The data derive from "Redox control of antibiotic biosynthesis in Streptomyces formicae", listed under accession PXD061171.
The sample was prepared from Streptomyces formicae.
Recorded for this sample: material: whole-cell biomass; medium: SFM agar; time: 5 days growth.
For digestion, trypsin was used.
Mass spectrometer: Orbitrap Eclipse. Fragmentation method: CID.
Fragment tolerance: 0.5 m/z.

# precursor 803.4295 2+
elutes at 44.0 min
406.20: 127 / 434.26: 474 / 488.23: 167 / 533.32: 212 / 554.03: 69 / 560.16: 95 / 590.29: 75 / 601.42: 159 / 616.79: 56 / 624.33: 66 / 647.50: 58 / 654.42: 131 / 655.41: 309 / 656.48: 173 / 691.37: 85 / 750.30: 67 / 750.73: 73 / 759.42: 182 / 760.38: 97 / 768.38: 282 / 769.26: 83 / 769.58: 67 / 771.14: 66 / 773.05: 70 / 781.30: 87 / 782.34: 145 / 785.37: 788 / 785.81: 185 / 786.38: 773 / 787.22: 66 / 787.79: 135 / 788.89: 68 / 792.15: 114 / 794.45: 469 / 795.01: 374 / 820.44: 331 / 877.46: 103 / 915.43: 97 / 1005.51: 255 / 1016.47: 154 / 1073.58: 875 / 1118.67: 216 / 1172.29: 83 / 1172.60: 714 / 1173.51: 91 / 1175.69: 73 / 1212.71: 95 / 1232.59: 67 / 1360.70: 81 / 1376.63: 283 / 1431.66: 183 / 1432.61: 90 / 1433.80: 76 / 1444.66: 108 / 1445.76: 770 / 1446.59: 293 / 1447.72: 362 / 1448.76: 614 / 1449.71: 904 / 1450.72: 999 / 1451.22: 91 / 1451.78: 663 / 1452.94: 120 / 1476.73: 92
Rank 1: [TMTpro]-EVGTEGQLGGQAR
Reliability: secure
PTMs: a TMTpro tag on the N-terminus
Molecular formula: C60[13C]7H113N19[15N]2O24
Monoisotopic mass: 1604.8443 Da
Error: +0.1 ppm
Matched intensity: 41%
Source protein: Circadian input-output histidine kinase CikA (KY5_5876, A0A291QHD3)
Taxon: Streptomyces formicae
Precursor neutral mass: 1604.844 Da
Order not shown by the fragments: none
Labelled peaks: y5 = 488.23, y6 = 601.42, y8 = 786.38, y9 = 915.43, y10 = 1016.47, y11 = 1073.58, y12 = 1172.60, b1 = 434.26, b2 = 533.32, b3 = 590.29, b4 = 691.37, b5 = 820.44, b6 = 877.46, b7 = 1005.51, b8 = 1118.67, b9 = 1175.69, b10 = 1232.59, b11 = 1360.70, b12 = 1431.66, y8-H2O = 768.38, a1 = 406.20, p-H2O 2+ = 794.45, y8-H2O M+1 = 769.26, y8 M+1 = 787.22, y12 M+1 = 1173.51, b12 M+1 = 1432.61